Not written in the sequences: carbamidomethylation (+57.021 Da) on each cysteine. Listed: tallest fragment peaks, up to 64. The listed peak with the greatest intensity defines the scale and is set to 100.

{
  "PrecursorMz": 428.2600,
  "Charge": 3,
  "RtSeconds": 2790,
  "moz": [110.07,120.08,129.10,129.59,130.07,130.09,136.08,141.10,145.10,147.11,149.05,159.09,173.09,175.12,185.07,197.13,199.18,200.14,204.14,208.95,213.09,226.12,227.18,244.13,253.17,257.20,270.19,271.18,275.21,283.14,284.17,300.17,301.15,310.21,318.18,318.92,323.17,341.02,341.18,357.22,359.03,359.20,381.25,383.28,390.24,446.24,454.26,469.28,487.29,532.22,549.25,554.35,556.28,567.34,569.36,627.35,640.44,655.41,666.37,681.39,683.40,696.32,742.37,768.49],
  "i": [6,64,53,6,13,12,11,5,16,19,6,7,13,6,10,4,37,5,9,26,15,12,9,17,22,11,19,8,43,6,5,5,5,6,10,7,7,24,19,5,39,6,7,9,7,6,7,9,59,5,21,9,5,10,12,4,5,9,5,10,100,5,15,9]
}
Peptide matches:
#1 LRLWNIPDKK: 99%
PTMs: none
Molecular formula: C60H99N17O14
Monoisotopic mass: 1281.7557 Da
Precursor error: +1.9 ppm
Observed mass: 1281.758 Da
Annotated peaks:
147.11: y1
275.21: y2
390.24: y3
487.29: y4
270.19: b2
383.28: b3
569.36: b4
683.40: b5
129.10: y1-H2O
130.09: y1-NH3
257.20: y2-H2O
129.59: y2-NH3^2
469.28: y4-H2O
253.17: b2-NH3
666.37: b5-NH3
655.41: a5
341.18: internal PDK
159.09: W immonium

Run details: Sample origin: Homo sapiens. For digestion, trypsin was used. The spectra were recorded with HCD fragmentation.